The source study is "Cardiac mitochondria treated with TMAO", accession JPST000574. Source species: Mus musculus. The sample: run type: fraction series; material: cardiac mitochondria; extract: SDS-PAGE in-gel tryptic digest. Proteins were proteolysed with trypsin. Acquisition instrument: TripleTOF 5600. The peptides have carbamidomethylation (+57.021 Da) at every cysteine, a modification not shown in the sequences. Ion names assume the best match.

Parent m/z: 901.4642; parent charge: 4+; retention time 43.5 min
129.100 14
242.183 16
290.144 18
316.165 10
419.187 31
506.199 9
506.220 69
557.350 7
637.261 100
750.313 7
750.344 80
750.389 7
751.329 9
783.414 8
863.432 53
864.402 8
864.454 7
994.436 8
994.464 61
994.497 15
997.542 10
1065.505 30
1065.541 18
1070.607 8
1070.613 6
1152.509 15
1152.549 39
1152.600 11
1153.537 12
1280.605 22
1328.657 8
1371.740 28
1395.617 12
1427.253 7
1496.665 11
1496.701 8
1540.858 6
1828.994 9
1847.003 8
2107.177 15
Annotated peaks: 290.144 (y2 +DR), 419.187 (y3 +E), 506.220 (y4 +S), 637.261 (y5 +M), 750.344 (y6 +I), 863.432 (y7 +L), 994.464 (y8 +M), 1065.505 (y9 +A), 1152.549 (y10 +S), 1280.605 (y12 +GA), 1395.617 (y13 +D), 1496.665 (y14 +T), 242.183 (b2 +LK), 557.350 (b5 +PAF), 1847.003 (b18), 997.542 (b19++ +F), 2107.177 (b20 +L), 1427.253 (b28++), 1828.994 (b18-H2O), 316.165 (int. PAF)
Candidates, best first:
#1 LKPAFIKPYGTVTAANSSFLTDGASAMLIMSEDR	strong
Modifications: none; Formula: C160H256N40O50S2; Calculated monoisotopic mass: 3601.8160 Da; Protein: Trifunctional enzyme subunit beta, mitochondrial (Hadhb, Q99JY0); Measured neutral mass: 3601.828 Da; Residues the ladder does not order: L1-K2, P3-F5, I6-S18, G23-A24, D33-R34